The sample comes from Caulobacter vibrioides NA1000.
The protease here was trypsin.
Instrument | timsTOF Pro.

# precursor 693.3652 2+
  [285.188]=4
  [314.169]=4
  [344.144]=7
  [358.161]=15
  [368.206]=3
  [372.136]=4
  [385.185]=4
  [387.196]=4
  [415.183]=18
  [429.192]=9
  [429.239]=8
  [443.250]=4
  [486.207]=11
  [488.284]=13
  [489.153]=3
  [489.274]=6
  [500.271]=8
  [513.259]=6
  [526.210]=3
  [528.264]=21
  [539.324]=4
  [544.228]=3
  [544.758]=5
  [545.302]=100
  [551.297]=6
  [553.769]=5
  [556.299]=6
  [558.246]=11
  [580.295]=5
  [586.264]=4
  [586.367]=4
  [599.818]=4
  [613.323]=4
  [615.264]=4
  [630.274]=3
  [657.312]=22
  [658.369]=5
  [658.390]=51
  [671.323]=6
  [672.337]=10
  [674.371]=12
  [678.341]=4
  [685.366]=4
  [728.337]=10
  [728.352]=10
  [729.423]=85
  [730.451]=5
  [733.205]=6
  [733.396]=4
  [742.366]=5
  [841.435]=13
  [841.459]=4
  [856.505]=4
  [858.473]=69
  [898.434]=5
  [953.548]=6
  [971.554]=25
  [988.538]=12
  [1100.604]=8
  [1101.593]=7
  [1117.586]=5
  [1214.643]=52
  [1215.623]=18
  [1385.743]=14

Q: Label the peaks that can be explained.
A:
488.284 y4
545.302 y5 +G
658.390 y6 +L
729.423 y7 +A
858.473 y8 +E
971.554 y9 +L
1100.604 y10 +E
1215.623 y11 +D
415.183 b4
528.264 b5 +L
657.312 b6 +E
728.352 b7 +A
841.435 b8 +L
953.548 y9-H2O
500.271 a5
344.144 int. VDE
358.161 int. DEL

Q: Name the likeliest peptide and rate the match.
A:
* AVDELEALGAIER (99%)

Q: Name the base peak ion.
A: m/z 545.302 = y5; the last 5 residues (GAIER), charge 1+.